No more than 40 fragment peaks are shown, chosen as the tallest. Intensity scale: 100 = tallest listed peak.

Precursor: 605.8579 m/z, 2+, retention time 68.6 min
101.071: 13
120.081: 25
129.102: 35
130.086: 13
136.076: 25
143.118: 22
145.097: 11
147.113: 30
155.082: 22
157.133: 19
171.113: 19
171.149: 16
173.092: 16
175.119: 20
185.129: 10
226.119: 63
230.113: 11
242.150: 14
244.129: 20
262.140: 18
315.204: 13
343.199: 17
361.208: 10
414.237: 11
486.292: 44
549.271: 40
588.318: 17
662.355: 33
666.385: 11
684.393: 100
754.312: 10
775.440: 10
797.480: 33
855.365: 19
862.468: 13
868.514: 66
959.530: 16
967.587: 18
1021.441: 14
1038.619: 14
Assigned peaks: y1 +K (147.11); y4 +PEI (486.29); y6 +PT (684.39); y7 +L (797.48); y8 +A (868.51); y9 +V (967.59); y10 +A (1038.62); b2 +AT (173.09); b3 +A (244.13); b4 +V (343.20); b5 +A (414.24); y1-H2O (129.10); y1-NH3 (130.09); y6-H2O (666.39); b2-H2O (155.08); b3-H2O (226.12); a2 (145.10); a4 (315.20); int(AV-CO) (143.12); int(AL-CO) (157.13); int(AV) (171.11); int(AL) (185.13); int(AVA) (242.15)
Plausible peptides: {"ATAVALPTPEIK": 0.99}
Modifications: none; Elemental formula: C55H95N13O17; Explained intensity: 67%; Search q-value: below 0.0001; Observed mass: 1209.701 Da; Stretches of unproven order: A1-T2, P7-T8, P9-I11
Probably co-isolated: VVEHEC[Carbamidomethyl]TPSILGMVDK (3+), giving y2 (262.14); y3 (361.21); y5 (549.27); y6 (662.36); y7 (775.44); b7 (855.37); y8 (862.47); y9 (959.53)

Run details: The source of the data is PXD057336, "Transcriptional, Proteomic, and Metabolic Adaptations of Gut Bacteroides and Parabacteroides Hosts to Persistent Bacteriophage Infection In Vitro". Peptides were produced with trypsin as the protease. MS/MS on Orbitrap Exploris 480, fragmentation by HCD.